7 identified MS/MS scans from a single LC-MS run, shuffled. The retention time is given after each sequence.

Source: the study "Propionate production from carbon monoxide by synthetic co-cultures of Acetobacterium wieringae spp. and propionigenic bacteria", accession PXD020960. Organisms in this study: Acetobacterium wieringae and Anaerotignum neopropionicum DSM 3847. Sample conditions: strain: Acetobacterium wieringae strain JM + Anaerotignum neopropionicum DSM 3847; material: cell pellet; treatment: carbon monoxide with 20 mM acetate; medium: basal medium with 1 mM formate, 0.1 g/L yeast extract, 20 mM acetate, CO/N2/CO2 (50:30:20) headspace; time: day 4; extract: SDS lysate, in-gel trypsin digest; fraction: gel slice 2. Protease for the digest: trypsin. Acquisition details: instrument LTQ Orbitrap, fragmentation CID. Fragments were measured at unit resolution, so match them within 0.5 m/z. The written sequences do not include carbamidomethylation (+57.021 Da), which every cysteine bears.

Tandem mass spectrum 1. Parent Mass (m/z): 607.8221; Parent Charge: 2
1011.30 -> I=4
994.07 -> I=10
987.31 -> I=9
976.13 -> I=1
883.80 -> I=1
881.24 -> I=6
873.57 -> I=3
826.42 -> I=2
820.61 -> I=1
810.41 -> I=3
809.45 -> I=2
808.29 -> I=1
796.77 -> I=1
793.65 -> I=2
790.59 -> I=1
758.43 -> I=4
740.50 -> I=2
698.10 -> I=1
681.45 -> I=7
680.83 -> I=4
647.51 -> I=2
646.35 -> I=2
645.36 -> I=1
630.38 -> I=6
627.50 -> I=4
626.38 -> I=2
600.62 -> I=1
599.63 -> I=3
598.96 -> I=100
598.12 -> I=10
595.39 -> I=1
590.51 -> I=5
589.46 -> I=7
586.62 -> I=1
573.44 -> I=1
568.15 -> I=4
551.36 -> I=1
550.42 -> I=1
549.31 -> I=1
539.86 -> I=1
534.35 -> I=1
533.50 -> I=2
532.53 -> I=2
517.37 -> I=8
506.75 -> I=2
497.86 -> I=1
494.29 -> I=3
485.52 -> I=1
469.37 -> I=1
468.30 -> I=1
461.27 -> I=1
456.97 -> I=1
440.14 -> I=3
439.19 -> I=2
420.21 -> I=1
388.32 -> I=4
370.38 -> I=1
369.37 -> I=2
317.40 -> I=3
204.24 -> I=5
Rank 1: QVNDQIEALGK
Estimated probability: 99%
Peak labels: 204.24: y2, 317.40: y3, 388.32: y4, 440.14: b4-NH3, 494.29: y9^2, 517.37: y5, 568.15: b5-NH3, 598.96: prec-H2O^2, 630.38: y6, 681.45: b6-NH3, 758.43: y7, 809.45: b7-H2O, 810.41: b7-NH3, 873.57: y8, 987.31: y9
tR = 20.1 min

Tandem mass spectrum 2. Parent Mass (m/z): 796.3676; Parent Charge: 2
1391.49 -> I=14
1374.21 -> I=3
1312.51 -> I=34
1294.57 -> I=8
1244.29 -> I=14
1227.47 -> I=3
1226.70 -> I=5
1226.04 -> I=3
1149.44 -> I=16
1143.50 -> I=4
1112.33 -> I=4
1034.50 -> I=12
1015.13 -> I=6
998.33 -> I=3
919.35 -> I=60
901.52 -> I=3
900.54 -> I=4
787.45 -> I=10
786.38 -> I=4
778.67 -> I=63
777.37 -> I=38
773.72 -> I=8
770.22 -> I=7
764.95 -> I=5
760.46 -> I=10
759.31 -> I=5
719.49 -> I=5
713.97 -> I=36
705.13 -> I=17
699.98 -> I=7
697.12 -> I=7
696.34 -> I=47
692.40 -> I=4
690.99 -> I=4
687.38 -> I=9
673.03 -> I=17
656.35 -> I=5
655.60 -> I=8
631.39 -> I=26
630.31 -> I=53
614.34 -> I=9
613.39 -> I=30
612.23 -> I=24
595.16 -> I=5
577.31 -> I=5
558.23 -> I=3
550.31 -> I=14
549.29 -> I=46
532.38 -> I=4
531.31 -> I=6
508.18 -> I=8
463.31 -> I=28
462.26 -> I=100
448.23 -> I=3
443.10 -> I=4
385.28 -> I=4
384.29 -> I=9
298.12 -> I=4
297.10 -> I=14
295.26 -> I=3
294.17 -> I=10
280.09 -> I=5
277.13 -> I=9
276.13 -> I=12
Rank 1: TVFTKDNIDDYNF
Estimated probability: 99%
Peak labels: 280.09: y2, 443.10: y3, 549.29: a5, 558.23: y4, 577.31: b5, 673.03: y5, 687.38: y11-H2O^2, 692.40: b6, 696.34: y11^2, 713.97: b12^2, 787.45: prec-H2O^2, 919.35: b8, 998.33: y8-NH3, 1034.50: b9, 1143.50: y9, 1149.44: b10, 1244.29: y10, 1294.57: b11-H2O, 1312.51: b11, 1391.49: y11
tR = 32.2 min

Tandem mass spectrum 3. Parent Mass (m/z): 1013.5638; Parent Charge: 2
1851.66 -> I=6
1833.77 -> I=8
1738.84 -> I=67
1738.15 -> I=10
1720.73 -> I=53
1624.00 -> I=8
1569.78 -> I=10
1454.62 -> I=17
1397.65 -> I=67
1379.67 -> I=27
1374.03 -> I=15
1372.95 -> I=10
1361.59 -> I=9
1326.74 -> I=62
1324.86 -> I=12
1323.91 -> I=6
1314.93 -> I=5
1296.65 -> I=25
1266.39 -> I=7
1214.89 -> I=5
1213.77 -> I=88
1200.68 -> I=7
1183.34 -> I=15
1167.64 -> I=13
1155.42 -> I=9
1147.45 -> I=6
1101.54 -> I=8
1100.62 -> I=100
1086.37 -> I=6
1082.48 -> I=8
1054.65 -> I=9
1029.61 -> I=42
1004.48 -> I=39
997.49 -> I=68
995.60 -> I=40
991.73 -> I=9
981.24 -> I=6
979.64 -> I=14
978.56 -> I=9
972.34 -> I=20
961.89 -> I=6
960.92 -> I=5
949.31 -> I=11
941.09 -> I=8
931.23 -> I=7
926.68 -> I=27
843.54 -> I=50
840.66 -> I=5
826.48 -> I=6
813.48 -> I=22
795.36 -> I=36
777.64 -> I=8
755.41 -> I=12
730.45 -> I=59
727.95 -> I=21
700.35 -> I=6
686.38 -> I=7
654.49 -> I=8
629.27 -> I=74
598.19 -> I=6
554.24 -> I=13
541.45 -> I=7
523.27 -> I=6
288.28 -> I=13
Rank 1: ELTLDKLLAGELTPEDLR
Estimated probability: 99%
Peak labels: 288.28: y2, 554.24: b5-H2O, 629.27: y5, 700.35: b6, 727.95: y13^2, 730.45: y6, 795.36: b7-H2O, 813.48: b7, 826.48: y7-NH3, 843.54: y7, 926.68: b8, 949.31: y17^2, 972.34: y8, 979.64: b9-H2O, 997.49: b9, 1004.48: prec-H2O^2, 1029.61: y9, 1054.65: b10, 1082.48: y10-H2O, 1100.62: y10, 1101.54: y10 iso1, 1213.77: y11, 1214.89: y11 iso1, 1296.65: b12, 1326.74: y12, 1379.67: b13-H2O, 1397.65: b13, 1454.62: y13, 1569.78: y14, 1624.00: b15, 1738.84: b16
tR = 48.5 min

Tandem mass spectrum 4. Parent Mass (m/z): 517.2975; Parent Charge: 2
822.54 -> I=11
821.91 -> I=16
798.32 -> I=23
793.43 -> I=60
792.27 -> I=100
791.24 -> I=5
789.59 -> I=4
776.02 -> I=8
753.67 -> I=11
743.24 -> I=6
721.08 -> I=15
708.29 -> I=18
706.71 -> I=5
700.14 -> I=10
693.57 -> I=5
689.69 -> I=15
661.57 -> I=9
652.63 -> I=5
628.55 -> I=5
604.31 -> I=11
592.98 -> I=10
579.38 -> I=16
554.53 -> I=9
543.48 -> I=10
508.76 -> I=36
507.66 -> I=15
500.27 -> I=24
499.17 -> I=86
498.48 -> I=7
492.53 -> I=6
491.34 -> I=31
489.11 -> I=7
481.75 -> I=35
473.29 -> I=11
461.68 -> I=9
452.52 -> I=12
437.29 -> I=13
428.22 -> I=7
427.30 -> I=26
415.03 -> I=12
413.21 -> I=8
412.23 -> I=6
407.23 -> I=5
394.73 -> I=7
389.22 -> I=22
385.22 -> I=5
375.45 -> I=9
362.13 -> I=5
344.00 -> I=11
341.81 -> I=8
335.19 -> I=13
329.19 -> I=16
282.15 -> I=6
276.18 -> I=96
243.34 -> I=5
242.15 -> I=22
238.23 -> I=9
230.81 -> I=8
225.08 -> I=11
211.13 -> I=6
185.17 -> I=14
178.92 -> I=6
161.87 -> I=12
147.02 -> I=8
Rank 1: IQSTIGVSTK
Estimated probability: 98%
Peak labels: 147.02: y1, 225.08: b2-NH3, 242.15: b2, 329.19: b3, 335.19: y3, 412.23: b4-H2O, 413.21: b4-NH3, 473.29: y5-H2O, 491.34: y5, 492.53: y5 iso1, 508.76: prec-H2O^2, 604.31: y6, 792.27: y8, 793.43: y8 iso1
tR = 14.7 min

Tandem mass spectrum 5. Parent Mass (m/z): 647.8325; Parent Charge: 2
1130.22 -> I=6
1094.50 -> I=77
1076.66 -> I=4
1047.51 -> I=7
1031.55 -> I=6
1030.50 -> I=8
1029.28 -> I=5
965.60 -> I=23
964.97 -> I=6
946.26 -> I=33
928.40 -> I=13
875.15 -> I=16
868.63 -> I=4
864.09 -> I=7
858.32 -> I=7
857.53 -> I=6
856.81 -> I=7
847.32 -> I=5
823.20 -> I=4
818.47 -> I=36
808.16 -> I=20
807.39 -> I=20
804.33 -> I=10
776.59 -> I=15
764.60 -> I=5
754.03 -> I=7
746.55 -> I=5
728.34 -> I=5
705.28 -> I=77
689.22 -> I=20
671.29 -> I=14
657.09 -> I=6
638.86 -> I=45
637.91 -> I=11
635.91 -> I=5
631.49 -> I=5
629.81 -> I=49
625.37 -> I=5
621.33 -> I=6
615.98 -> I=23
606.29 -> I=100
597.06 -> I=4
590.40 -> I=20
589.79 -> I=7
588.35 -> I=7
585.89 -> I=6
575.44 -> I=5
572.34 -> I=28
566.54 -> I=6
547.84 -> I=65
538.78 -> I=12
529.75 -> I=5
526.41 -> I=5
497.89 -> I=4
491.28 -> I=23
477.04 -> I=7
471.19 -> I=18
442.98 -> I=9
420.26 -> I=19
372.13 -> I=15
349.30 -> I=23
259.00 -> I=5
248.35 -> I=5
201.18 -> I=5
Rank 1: TVEM(ox)LVDAATTK
Estimated probability: 99%
Peak labels: 201.18: b2, 248.35: y2, 349.30: y3, 420.26: y4, 477.04: b4, 491.28: y5, 538.78: y10-H2O^2, 547.84: y10^2, 572.34: b5-H2O, 590.40: b5, 606.29: y6, 638.86: prec-H2O^2, 671.29: b6-H2O, 689.22: b6, 705.28: y7, 804.33: b7, 818.47: y8, 857.53: b8-H2O, 928.40: b9-H2O, 946.26: b9, 965.60: y9, 1047.51: b10, 1076.66: y10-H2O, 1094.50: y10
tR = 26.1 min

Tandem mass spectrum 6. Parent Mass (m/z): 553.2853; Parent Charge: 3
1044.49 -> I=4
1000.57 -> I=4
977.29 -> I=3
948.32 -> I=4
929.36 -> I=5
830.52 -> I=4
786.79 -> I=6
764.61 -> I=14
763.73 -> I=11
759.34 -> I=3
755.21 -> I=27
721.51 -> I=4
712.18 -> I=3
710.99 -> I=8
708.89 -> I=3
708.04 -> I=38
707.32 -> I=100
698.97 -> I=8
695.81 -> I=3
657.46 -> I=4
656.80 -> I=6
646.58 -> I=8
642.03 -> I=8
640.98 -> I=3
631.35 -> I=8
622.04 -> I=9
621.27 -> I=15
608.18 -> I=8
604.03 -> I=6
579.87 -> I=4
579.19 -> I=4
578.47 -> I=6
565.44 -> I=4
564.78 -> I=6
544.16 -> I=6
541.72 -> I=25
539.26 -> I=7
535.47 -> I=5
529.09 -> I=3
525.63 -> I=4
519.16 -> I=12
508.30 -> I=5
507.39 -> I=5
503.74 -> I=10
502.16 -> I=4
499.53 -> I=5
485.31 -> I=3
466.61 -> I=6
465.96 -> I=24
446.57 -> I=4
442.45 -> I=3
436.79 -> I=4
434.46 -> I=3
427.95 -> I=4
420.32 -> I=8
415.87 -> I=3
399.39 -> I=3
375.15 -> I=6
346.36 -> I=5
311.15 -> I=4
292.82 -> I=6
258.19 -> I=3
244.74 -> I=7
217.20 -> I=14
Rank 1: MLTALQAVMDHTQAK
Estimated probability: 99%
Peak labels: 217.20: a2, 415.87: y7^2, 503.74: y14-H2O^3, 564.78: y10^2, 621.27: y11^2, 707.32: y13^2, 755.21: y14-H2O^2 or y14-NH3^2, 763.73: y14^2, 830.52: y7, 929.36: y8, 1000.57: y9
tR = 35.1 min

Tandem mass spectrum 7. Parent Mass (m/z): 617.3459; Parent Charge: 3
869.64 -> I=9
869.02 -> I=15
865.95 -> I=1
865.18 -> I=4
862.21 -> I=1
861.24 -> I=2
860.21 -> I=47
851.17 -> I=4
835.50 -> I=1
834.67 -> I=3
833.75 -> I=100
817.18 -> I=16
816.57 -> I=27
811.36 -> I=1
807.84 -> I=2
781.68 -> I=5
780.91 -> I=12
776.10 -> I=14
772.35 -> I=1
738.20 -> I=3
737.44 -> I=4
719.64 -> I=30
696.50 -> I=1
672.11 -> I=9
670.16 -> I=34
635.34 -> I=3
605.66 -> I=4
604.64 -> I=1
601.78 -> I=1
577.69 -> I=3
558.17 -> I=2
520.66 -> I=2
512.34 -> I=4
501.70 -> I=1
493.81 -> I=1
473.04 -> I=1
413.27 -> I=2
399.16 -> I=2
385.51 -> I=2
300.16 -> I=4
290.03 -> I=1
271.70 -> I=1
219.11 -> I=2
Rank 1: IADLVLADLYKPDYIK
Estimated probability: 99%
Peak labels: 300.16: b3, 512.34: b5, 577.69: y9^2, 635.34: y5, 670.16: y11^2, 719.64: y12^2, 776.10: y13^2, 833.75: y14^2, 860.21: y15-H2O^2, 869.02: y15^2
tR = 41.1 min